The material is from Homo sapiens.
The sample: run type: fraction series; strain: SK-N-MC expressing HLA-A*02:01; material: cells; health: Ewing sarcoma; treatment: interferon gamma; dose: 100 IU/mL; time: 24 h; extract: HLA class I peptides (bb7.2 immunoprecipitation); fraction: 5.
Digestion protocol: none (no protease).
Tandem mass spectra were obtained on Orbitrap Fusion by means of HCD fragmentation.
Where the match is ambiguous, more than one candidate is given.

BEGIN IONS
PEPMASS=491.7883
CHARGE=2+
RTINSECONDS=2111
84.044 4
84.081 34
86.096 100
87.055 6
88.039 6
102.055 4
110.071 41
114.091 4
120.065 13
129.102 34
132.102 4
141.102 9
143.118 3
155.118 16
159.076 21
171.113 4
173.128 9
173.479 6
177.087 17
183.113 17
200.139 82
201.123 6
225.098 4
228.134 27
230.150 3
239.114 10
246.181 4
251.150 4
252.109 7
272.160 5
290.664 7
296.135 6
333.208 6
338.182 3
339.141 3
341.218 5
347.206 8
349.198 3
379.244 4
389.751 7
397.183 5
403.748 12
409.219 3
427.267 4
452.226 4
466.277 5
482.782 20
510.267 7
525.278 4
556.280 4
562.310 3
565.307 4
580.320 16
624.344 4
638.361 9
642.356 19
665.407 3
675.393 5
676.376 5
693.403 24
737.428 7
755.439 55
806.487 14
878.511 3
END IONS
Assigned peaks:
mz,ion
120.065,y1 +T
177.087,y2 +G
379.244,b3 +KLH
580.320,b5 +NS
290.664,b5^2+
693.403,b6 +L
347.206,b6^2+
806.487,b7 +I
403.748,b7^2+
102.055,y1-H2O
159.076,y2-H2O
272.160,y3-H2O
562.310,b5-H2O
675.393,b6-H2O
676.376,b6-NH3
665.407,a6
482.782,parent-H2O^2+
143.118,internal IG-CO
171.113,internal IG
173.128,internal SL-CO
183.113,internal SL-H2O
201.123,internal SL
251.150,internal LH
252.109,internal HN
339.141,internal HNS
452.226,internal LHNS
84.081,imm. K-NH3
86.096,imm. L/I
87.055,imm. N
110.071,imm. H
Putative peptide: KLHNSLIGT
Confidence: firm
Modified residues: none | Chemical formula: C43H75N13O13 | Monoisotopic mass: 981.5607 Da | Mass error: +1.3 ppm | Explained intensity: 53% | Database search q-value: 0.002 | Source protein: Vigilin (HDLBP, Q00341) | Species: Homo sapiens | Measured neutral mass: 981.562 Da | Order not shown by the fragments: K1-H3, N4-S5